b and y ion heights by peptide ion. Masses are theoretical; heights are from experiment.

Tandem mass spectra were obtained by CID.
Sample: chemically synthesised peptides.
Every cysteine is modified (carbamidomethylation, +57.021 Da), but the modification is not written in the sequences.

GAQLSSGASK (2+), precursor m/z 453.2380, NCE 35
{129.066, 4} b2
{147.113, 11} y1
{225.121, 2} y5++
{234.145, 12} y2
{257.124, 34} b3
{268.637, 1} y6++
{305.182, 8} y3
{325.179, 5} y7++
{362.203, 22} y4
{370.208, 38} b4
{389.209, 100} y8++
{424.727, 18} y9++
{449.235, 3} y5
{457.241, 1} b5
{536.267, 62} y6
{544.273, 9} b6
{601.294, 6} b7
{649.352, 59} y7
{672.331, 7} b8
{759.363, 12} b9
{777.410, 11} y8
{848.447, 1} y9

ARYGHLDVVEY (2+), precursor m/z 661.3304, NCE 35
{228.146, 1} b2
{293.148, 17} b5++
{311.124, 4} y2
{349.690, 1} b6++
{391.209, 1} b3
{407.204, 18} b7++
{410.192, 3} y3
{437.719, 1} y7++
{448.230, 2} b4
{456.738, 37} b8++
{466.230, 1} y8++
{506.272, 28} b9++
{509.261, 1} y4
{547.761, 1} y9++
{570.793, 100} b10++
{585.289, 5} b5
{624.288, 1} y5
{698.373, 8} b6
{737.372, 1} y6
{813.400, 8} b7
{874.430, 1} y7
{912.469, 15} b8
{931.452, 1} y8
{1011.537, 27} b9
{1094.515, 1} y9
{1140.580, 2} b10

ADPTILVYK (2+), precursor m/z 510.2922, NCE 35
{147.113, 1} y1
{187.071, 3} b2
{284.124, 1} b3
{310.176, 1} y2
{318.210, 1} y5++
{368.734, 1} y6++
{385.172, 1} b4
{409.245, 1} y3
{417.260, 100} y7++
{474.774, 1} y8++
{498.256, 1} b5
{522.329, 1} y4
{611.340, 1} b6
{635.413, 1} y5
{710.408, 1} b7
{736.460, 1} y6
{833.513, 16} y7
{873.472, 1} b8
{948.540, 1} y8

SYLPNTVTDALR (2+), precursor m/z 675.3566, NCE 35
{251.103, 21} b2
{288.203, 1} y2
{337.695, 1} y6++
{359.240, 4} y3
{364.187, 19} b3
{388.219, 1} y7++
{445.241, 1} y8++
{461.239, 1} b4
{474.267, 3} y4
{493.767, 95} y9++
{550.309, 60} y10++
{575.282, 15} b5
{575.315, 15} y5
{631.841, 1} y11++
{775.398, 10} b7
{775.431, 10} y7
{876.446, 1} b8
{889.474, 3} y8
{986.527, 100} y9
{991.473, 1} b9
{1062.510, 1} b10
{1099.611, 7} y10
{1175.594, 2} b11
{1262.674, 1} y11

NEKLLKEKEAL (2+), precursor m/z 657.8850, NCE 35
{203.139, 1} y2
{244.093, 3} b2
{332.182, 2} y3
{359.211, 1} y6++
{363.729, 1} b6++
{372.188, 5} b3
{415.753, 2} y7++
{428.250, 1} b7++
{460.277, 13} y4
{472.295, 1} y8++
{485.272, 21} b4
{492.298, 6} b8++
{536.342, 37} y9++
{556.819, 14} b9++
{589.319, 9} y5
{592.338, 100} b10++
{598.356, 24} b5
{600.864, 9} y10++
{717.414, 22} y6
{726.451, 7} b6
{830.498, 31} y7
{855.493, 8} b7
{943.582, 27} y8
{983.588, 9} b8
{1071.677, 5} y9
{1112.631, 3} b9

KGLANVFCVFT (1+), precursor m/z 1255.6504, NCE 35
{366.202, 1} y3
{370.245, 1} b4
{484.288, 3} b5
{526.233, 1} y4
{583.356, 15} b6
{673.301, 1} y5
{730.425, 19} b7
{772.370, 1} y6
{886.413, 1} y7
{890.455, 20} b8
{957.450, 1} y8
{989.524, 84} b9
{1070.534, 1} y9
{1127.555, 7} y10
{1136.592, 100} b10

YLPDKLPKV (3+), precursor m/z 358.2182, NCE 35
{118.086, 1} y1
{172.121, 1} y3++
{228.663, 2} y4++
{246.181, 1} y2
{277.155, 17} b2
{292.710, 2} y5++
{309.168, 1} b5++
{343.234, 5} y3
{365.710, 1} b6++
{374.207, 1} b3
{398.750, 100} y7++
{414.237, 1} b7++
{455.292, 3} y8++
{456.318, 1} y4
{478.284, 1} b8++
{489.234, 1} b4
{584.413, 1} y5
{617.329, 1} b5
{699.440, 1} y6
{730.413, 1} b6
{796.493, 1} y7

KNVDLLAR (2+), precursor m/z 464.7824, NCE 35
{175.119, 4} y1
{229.124, 1} b4++
{243.145, 3} b2
{246.156, 5} y2
{294.179, 1} y5++
{342.208, 4} b6++
{342.214, 4} b3
{343.713, 1} y6++
{359.240, 7} y3
{400.735, 1} y7++
{457.241, 14} b4
{472.324, 26} y4
{570.325, 3} b5
{587.351, 29} y5
{683.409, 2} b6
{686.420, 35} y6
{754.446, 4} b7
{800.462, 100} y7

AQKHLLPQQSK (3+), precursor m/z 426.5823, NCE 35
{147.113, 1} y1
{200.103, 6} b2
{233.132, 1} b4++
{234.145, 1} y2
{289.674, 9} b5++
{294.161, 47} y5++
{328.198, 1} b3
{346.216, 88} b6++
{350.703, 5} y6++
{362.203, 2} y3
{394.742, 3} b7++
{407.245, 3} y7++
{465.257, 2} b4
{475.775, 7} y8++
{490.262, 3} y4
{522.801, 2} b9++
{539.822, 20} y9++
{566.317, 3} b10++
{578.341, 12} b5
{587.315, 100} y5
{603.851, 2} y10++
{691.425, 14} b6
{700.399, 4} y6
{813.483, 1} y7
{916.536, 1} b8
{950.542, 1} y8